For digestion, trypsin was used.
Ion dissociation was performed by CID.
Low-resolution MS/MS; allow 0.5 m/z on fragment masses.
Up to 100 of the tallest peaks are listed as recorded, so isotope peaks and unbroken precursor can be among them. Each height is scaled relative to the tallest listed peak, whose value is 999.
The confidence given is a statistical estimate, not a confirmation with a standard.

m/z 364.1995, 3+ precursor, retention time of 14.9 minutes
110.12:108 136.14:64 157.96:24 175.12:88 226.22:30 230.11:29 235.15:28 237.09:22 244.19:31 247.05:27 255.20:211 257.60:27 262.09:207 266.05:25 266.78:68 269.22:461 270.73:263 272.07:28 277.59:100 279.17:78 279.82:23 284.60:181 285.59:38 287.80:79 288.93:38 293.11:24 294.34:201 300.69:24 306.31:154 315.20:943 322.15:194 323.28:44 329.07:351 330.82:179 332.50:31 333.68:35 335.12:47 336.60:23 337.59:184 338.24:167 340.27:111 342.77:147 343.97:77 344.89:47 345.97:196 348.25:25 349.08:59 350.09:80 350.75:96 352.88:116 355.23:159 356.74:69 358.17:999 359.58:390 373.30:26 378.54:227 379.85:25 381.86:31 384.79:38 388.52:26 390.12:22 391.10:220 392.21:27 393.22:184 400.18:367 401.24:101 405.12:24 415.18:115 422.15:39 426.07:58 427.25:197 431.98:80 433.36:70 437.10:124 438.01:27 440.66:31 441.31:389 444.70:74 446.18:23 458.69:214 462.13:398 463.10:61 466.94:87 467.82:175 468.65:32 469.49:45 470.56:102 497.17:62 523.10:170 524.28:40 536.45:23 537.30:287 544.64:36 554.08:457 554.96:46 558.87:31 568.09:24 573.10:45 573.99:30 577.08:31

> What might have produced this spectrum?
[TMT6plex]-VAHYESR
Certainty: 0.95

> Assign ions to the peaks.
110.12	Imm-H
175.12	y1+
262.09	y2+
269.22	b3++
277.59	y4++
329.07	b1+
350.75	b4++
358.17	precursor-H2O+++
391.10	y3+
392.21	y3+ isotope
400.18	b2+
401.24	b2+ isotope
415.18	b5++
458.69	b6++
537.30	b3+
554.08	y4+
554.96	y4+ isotope